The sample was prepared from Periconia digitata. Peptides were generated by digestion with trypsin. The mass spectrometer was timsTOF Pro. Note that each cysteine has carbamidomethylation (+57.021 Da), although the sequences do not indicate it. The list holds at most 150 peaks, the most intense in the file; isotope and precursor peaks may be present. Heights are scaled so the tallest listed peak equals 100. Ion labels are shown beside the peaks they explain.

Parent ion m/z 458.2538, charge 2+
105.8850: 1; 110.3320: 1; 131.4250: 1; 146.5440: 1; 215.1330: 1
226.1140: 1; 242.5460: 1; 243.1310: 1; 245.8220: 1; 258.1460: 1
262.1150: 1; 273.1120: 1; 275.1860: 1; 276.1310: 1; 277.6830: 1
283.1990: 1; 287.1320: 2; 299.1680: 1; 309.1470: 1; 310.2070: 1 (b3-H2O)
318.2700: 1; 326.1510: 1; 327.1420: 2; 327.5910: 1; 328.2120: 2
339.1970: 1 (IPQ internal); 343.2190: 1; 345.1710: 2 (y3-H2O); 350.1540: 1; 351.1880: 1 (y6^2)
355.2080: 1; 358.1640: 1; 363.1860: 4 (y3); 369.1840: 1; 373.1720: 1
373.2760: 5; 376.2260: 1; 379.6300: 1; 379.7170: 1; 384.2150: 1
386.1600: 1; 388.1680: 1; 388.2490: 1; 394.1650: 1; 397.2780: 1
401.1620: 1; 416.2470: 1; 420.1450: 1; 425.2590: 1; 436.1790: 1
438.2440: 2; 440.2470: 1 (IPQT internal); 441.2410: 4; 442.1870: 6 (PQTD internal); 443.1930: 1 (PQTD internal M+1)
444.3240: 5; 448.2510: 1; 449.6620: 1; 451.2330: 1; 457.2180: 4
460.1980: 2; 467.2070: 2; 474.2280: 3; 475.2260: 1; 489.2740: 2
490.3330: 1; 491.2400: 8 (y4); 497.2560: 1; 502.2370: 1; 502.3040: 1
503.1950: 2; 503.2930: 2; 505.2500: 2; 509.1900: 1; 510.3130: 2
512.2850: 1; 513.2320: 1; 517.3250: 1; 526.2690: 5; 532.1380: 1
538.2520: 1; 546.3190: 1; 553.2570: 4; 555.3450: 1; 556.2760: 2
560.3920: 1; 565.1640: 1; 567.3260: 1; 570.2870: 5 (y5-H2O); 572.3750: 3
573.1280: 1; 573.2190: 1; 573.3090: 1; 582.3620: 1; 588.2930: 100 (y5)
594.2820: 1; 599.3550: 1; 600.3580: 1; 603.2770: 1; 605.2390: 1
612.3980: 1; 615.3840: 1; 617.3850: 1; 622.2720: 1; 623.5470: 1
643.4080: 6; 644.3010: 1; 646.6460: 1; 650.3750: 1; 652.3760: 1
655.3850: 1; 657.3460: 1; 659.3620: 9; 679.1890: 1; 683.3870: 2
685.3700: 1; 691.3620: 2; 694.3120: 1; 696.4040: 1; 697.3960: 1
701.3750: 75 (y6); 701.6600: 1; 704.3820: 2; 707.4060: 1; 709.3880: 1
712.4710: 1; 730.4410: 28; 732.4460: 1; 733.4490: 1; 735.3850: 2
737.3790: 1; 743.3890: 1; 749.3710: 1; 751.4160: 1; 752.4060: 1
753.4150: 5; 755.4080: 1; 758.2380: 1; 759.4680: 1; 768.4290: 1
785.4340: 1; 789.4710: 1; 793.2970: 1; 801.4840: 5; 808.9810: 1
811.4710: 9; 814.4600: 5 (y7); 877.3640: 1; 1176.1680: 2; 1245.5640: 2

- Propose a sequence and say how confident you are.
  TIIPQTDK (prob. 98%)

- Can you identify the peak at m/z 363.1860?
  m/z 363.1860: y3, the last 3 residues (TDK), charge 1+.

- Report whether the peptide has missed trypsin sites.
  Missed sites: 0.

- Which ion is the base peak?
  You are looking at y5 at m/z 588.2930, which corresponds to the last 5 residues (PQTDK), charge 1+.

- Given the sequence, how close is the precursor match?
  Since the calculated m/z is 458.2609, the error works out to -15.5 ppm.